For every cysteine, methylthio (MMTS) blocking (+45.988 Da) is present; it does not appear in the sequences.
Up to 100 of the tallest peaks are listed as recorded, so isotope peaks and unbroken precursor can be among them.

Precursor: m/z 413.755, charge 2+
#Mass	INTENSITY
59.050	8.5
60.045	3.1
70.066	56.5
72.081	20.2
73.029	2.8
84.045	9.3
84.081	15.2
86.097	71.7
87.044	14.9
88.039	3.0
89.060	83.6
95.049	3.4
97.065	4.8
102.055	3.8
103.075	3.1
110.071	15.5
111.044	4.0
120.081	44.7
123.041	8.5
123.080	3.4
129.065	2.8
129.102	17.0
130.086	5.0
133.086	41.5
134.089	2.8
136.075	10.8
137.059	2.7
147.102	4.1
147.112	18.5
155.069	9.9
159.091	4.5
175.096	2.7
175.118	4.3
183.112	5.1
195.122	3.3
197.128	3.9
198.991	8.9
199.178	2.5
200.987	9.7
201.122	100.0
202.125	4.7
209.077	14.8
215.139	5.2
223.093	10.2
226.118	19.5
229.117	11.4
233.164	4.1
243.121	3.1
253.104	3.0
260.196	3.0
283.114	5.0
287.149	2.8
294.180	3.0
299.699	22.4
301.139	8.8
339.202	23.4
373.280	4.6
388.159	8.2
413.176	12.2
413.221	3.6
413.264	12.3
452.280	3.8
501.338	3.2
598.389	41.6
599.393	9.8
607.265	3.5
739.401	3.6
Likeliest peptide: DLPQILK
Certainty: 85%
Alternative assignments: DLPQLIK [15%]
Leucine and isoleucine cannot be told apart here.
Chemical formula: C38H67N9O11 | Backbone bonds with an ion: 5 of 6 | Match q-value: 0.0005
Matched peaks for the first candidate:
P immonium: 70.066
Q-NH3 immonium: 84.045
K-NH3 immonium: 84.081
L/I immonium: 86.097
a1: 88.039
y1-H2O: 129.102
y1-NH3: 130.086
y1: 147.112
a2: 201.122
a2 isotope: 202.125
internal-PQ: 226.118
b2: 229.117
y2: 260.196
y5^2: 299.699
internal-LPQ: 339.202
y3: 373.280
y4: 501.338
y5: 598.389
y5 isotope: 599.393

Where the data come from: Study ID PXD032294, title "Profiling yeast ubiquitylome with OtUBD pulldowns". The sample was prepared from Saccharomyces cerevisiae. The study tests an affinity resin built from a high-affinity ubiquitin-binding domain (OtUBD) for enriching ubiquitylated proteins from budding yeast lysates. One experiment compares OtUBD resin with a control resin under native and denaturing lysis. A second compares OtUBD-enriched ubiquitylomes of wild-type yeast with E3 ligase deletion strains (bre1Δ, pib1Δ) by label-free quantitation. Conditions of this sample: material: whole cell lysate, affinity pulldown eluate; medium: YPD; time: mid-exponential phase. Protein digestion was performed with trypsin. Acquisition instrument: Q Exactive.